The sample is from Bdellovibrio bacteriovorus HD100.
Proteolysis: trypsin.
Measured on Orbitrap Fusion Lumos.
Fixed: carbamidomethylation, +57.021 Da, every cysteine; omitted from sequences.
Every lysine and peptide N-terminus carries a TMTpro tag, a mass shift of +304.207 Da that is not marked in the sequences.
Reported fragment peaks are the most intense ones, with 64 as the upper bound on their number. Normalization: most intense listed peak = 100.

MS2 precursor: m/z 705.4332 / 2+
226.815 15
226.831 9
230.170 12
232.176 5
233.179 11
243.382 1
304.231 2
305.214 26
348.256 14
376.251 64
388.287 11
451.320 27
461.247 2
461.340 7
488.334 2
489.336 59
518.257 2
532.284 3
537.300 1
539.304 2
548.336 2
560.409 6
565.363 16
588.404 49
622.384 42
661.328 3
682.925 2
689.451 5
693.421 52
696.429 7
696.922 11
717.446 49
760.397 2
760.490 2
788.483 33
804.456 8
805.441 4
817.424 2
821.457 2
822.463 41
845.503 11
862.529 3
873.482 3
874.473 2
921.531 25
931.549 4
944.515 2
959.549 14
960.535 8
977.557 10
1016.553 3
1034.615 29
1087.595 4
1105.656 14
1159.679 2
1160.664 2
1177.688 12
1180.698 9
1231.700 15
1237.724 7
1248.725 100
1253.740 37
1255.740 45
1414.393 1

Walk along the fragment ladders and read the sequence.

Charge 2+ and m/z 705.4332 put the neutral mass of the precursor at 1408.852 Da.

From the C-terminus, the y series, with water plus one proton (19.018) as its origin:
y1 451.320: +432.302 = K(+304.21)
y2 565.363: +114.043 = N
y3 622.384: +57.021 = G
y4 693.421: +71.037 = A
y5 822.463: +129.042 = E
y6 921.531: +99.068 = V
y7 1034.615: +113.084 = L/I
Delta mass, final y ion to intact peptide (MH+): 375.24 = A with the terminal +304.21

b series, N-terminal residue first, counted from a proton (1.007):
b1 376.251: +375.244 = A with the terminal +304.21
b2 489.336: +113.085 = L/I
b3 588.404: +99.068 = V
b4 717.446: +129.042 = E
b5 788.483: +71.037 = A
b6 845.503: +57.020 = G
b7 959.549: +114.046 = N
From: last b ion; to: whole peptide (MH+ - H2O); difference: 432.30 = K(+304.21)

The assignment is ALVEAGNK, and calculation gives its mass as 1408.854 Da. Caveat: nothing in these steps tells L from I.

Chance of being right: 99%
Peak assignments:
mz,ion
305.21,cleaved tag
348.26,a1
376.25,b1
451.32,y1
461.34,a2
489.34,b2
548.34,y2-NH3
560.41,a3
565.36,y2
588.40,b3
622.38,y3
689.45,a4
693.42,y4
696.43,parent-H2O(2+)
696.92,parent-NH3(2+)
717.45,b4
760.49,a5
788.48,b5
804.46,y5-H2O
805.44,y5-NH3
822.46,y5
845.50,b6
921.53,y6
931.55,a7
959.55,b7
1034.62,y7